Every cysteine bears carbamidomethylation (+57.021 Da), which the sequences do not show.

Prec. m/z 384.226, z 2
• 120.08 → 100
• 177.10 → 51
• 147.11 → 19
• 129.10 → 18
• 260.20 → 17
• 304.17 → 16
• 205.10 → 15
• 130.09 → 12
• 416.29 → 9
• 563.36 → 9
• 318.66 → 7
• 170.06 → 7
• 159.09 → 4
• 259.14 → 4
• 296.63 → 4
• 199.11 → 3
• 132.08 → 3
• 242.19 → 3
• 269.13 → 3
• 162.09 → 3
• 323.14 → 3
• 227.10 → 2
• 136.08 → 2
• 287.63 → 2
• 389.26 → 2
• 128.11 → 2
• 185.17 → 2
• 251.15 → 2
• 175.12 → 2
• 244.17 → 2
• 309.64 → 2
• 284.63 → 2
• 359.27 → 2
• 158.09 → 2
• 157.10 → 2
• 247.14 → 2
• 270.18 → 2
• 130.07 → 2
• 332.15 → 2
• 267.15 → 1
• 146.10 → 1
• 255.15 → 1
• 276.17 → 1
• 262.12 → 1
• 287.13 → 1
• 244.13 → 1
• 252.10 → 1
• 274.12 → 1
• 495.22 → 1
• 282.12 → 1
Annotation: 120.08 immonium F; 129.10 y1-H2O; 130.09 y1-NH3; 147.11 y1; 157.10 GV internal; 177.10 a2; 205.10 b2; 242.19 y2-H2O; 260.20 y2; 270.18 GVI internal; 304.17 FGV internal; 359.27 y3; 416.29 y4; 563.36 y5
Peptide call: GFFGVIK
ID confidence: 0.98
Theoretical neutral mass: 766.4378 Da; Bonds covered: 5 of 6; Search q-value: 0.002; Species: Treponema denticola; Neutral mass: 766.437 Da

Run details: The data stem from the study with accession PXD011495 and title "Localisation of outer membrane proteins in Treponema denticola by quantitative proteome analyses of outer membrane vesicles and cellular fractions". Derived from Treponema denticola ATCC 35405. The sample: strain: ATCC 35405. Peptides were produced with trypsin as the protease. Spectra from Q Exactive, fragmentation method HCD.